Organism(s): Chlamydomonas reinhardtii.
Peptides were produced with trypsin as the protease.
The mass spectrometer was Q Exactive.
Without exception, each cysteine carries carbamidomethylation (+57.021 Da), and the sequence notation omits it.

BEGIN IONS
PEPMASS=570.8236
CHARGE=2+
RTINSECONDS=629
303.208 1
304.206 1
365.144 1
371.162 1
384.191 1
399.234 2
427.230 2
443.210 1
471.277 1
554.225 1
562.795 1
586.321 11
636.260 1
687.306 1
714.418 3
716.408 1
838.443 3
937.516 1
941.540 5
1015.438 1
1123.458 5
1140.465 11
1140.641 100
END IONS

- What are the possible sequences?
    AQNLKPGEVGK: 99%

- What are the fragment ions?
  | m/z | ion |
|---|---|
| 303.208 | y3 |
| 399.234 | a4 |
| 427.230 | b4 |
| 471.277 | y9(2+) |
| 586.321 | y6 |
| 714.418 | y7 |
| 838.443 | b8 |
| 937.516 | b9 |
| 941.540 | y9 |
| 1140.641 | p |

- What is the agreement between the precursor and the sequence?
  With a calculated m/z of 570.8222, the error comes to +2.4 ppm.